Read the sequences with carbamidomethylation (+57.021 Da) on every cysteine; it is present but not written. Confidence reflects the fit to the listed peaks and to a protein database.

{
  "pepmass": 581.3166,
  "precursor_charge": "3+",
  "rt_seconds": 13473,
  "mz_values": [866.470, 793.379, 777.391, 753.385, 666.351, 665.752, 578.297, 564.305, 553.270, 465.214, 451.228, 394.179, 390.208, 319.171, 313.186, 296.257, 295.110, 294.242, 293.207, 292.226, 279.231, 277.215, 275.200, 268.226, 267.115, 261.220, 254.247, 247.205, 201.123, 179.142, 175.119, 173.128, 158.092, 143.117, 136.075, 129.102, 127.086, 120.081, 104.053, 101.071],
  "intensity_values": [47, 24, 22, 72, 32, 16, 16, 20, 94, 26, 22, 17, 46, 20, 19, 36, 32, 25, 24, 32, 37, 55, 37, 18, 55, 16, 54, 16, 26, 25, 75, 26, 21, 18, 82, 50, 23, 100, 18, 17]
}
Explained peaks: 101.071 (immonium Q) | 104.053 (immonium M) | 136.075 (immonium Y) | 158.092 (y1-NH3) | 173.128 (internal LS-CO) | 175.119 (y1) | 201.123 (internal LS) | 267.115 (a2) | 295.110 (b2) | 313.186 (internal AIQ) | 319.171 (y3) | 390.208 (y4) | 394.179 (b3) | 465.214 (b4) | 553.270 (y5) | 578.297 (b5) | 666.351 (y6) | 753.385 (y7) | 777.391 (b7) | 866.470 (y8)
Interpretation: MYVAIQAVLSLYASGR
Confidence: 0.99
Modifications: none | Precursor error: +2.7 ppm | Bonds covered: 12 of 15 | Observed mass: 1740.928 Da

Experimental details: organism=Homo sapiens. Recorded for this sample: material: peripheral blood mononuclear cells; treatment: inflammatory stimulation; extract: nuclear proteins; method: Q Exactive LC-MS/MS. Acquired with HCD fragmentation.